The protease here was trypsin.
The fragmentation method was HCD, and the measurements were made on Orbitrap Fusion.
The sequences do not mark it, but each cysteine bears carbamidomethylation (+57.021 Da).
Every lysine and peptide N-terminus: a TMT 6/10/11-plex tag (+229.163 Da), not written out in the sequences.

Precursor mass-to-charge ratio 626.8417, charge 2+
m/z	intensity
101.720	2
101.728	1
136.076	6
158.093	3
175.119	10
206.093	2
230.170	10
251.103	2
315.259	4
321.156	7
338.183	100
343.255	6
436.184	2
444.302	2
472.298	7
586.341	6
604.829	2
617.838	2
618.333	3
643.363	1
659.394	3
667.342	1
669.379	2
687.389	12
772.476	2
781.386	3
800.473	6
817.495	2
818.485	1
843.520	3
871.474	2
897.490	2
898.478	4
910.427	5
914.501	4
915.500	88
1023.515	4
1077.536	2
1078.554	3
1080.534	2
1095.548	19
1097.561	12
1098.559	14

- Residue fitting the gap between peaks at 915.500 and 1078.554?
  The step is 163.054; tyrosine (Y) has residue mass 163.063 and matches it.

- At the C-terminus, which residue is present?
  Arginine, i.e. R.

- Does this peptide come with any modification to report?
  Nope.

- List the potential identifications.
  {"LENTLDYR": "99%"}

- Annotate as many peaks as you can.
  136.08 imm Y | 158.09 y1-NH3 | 175.12 y1 | 230.17 whole tag | 315.26 a1 | 321.16 y2-NH3 | 338.18 y2 | 343.26 b1 | 436.18 y3-NH3 | 444.30 a2 | 472.30 b2 | 586.34 b3 | 617.84 p-H2O++ | 618.33 p-NH3++ | 659.39 a4 | 667.34 y5 | 669.38 b4-H2O | 687.39 b4 | 772.48 a5 | 781.39 y6 | 800.47 b5 | 897.49 b6-H2O | 898.48 b6-NH3 | 910.43 y7 | 915.50 b6 | 1078.55 b7